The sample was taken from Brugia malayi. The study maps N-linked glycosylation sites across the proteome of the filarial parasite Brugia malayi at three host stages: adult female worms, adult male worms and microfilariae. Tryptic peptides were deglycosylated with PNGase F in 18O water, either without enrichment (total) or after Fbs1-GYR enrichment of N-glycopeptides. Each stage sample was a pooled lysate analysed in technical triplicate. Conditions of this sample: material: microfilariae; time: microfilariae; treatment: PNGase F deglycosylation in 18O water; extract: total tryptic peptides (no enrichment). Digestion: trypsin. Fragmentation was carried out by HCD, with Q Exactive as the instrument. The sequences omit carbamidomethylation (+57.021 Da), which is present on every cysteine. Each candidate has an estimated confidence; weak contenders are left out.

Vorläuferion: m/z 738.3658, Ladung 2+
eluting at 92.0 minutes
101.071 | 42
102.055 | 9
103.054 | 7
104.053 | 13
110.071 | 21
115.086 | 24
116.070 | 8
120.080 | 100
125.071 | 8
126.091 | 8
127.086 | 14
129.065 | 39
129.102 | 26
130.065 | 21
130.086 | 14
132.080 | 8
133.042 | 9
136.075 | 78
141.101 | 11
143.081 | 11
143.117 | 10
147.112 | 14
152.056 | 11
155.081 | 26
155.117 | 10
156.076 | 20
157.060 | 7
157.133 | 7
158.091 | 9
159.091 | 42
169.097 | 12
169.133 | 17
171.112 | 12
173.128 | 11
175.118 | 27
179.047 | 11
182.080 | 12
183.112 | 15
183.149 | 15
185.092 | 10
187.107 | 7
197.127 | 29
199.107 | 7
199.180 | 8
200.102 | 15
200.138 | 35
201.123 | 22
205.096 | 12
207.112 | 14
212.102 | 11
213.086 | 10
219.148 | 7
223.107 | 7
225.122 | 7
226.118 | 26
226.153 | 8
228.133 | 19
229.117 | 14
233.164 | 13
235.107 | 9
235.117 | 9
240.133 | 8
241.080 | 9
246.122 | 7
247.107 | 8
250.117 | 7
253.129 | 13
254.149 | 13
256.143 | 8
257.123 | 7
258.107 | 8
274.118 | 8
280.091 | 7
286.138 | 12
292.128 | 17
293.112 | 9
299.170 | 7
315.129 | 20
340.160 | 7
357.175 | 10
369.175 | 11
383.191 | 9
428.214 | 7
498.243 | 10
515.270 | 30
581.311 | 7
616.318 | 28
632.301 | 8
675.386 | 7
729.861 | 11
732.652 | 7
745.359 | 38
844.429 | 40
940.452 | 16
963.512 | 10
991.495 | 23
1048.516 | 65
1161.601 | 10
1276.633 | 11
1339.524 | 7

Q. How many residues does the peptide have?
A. 14 residues in total.

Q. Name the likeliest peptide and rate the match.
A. GAADLGFVETPWGR
ID confidence: 99%

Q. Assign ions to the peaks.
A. imm(F) at 120.080, y9 at 1048.516, imm(W) at 159.091, a2 at 101.071, y7 at 844.429, b2 at 129.065, y6 at 745.359, y4 at 515.270, y5 at 616.318, y1 at 175.118, y8 at 991.495, b4 at 315.129, b3 at 200.102, internal-DLG at 286.138, y11 at 1276.633, internal-ADLG at 357.175, y10 at 1161.601, y4-NH3 at 498.243, y1-NH3 at 158.091, imm(E) at 102.055, internal-AAD at 258.107, b7 at 632.301, b5 at 428.214